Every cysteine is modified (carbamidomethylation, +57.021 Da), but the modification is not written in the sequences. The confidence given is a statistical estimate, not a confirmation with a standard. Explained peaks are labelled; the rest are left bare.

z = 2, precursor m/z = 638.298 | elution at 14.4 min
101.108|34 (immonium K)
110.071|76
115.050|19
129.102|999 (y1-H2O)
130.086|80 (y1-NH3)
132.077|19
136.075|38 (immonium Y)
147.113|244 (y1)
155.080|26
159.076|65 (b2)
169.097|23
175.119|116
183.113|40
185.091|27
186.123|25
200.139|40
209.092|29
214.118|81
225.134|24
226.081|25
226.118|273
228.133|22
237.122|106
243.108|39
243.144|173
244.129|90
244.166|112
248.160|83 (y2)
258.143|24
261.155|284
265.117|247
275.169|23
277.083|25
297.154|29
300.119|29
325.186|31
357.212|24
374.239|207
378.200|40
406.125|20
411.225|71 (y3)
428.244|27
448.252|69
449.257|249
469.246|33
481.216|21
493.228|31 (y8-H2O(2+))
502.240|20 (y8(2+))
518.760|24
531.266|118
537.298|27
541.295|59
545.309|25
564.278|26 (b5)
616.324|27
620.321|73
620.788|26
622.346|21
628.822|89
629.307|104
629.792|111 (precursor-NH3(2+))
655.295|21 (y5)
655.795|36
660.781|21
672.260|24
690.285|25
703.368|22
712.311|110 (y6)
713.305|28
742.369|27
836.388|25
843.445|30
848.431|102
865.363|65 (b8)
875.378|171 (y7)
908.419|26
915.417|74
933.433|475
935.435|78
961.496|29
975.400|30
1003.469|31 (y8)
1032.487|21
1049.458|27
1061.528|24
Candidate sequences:
  ASNKYGEDYTK (confident, 99%)
Modified residues: none | Monoisotopic mass: 1274.5779 Da | Cleavages seen: 8 of 10 | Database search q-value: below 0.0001 | Observed mass: 1274.581 Da | Order taken from the database: A1-S2, E7-D8

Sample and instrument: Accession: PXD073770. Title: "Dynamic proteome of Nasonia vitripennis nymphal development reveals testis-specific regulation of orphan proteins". Derived from Nasonia vitripennis. Protease: trypsin. Which instrument? Q Exactive HF.